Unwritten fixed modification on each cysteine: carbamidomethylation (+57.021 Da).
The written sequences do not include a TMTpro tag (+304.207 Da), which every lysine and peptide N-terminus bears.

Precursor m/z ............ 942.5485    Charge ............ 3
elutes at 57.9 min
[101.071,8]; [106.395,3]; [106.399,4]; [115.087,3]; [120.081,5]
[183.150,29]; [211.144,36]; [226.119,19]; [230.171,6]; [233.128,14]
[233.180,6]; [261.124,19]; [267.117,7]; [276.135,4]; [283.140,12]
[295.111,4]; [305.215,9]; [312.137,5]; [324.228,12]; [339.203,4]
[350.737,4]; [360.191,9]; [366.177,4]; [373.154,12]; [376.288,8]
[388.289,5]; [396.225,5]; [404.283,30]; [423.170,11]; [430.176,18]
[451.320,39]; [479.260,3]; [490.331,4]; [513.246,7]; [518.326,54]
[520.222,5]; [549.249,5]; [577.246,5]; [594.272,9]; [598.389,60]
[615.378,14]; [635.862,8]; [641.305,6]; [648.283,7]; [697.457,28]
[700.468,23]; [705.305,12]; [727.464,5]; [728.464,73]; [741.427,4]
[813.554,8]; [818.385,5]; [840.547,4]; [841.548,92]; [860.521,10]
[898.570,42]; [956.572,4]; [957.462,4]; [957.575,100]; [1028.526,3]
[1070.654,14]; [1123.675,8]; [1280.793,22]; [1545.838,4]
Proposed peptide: VNPILGPQM(ox)FQPILPYVFK (99%)
Modified residues: oxidation on M9
Monoisotopic mass: 2824.6211 Da
Precursor error: +0.9 ppm
Intensity explained: 88%
Bonds covered: 14 of 18
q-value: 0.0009
Species: Homo sapiens
Fragment matches: y5 957.58; b5 841.55; b4 728.46; y2 598.39; b2 518.33; b6 898.57; y1 451.32; internal PI 211.14; b1 404.28; internal PI-28 183.15; y3 697.46; a4 700.47; y8 1280.79; internal PY 261.12; internal PQ 226.12; internal GPQM(ox) 430.18; internal PY-28 233.13; y6 1070.65; b3 615.38; internal GPQ 283.14; internal PQM(ox) 373.15; internal PIL 324.23; internal QM(ox)F 423.17; y4 860.52; internal PYV 360.19; whole tag 305.22; a5 813.55; b8 1123.68; immonium Q 101.07; a1 376.29; internal PQM(ox)FQ 648.28; internal M(ox)F-28 267.12; internal LGPQ 396.23; internal PQM(ox)F 520.22; immonium F 120.08; b11 1545.84; internal QPI 339.20; internal FQ 276.14; internal M(ox)F 295.11; a2 490.33

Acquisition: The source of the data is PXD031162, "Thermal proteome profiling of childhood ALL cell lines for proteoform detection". The sample under study is from Homo sapiens. The sample: material: cells; health: childhood B cell precursor acute lymphoblastic leukemia; extract: soluble protein after heat treatment; fraction: 56. The enzyme used for digestion was trypsin. Spectra were recorded on Q Exactive HF using HCD fragmentation.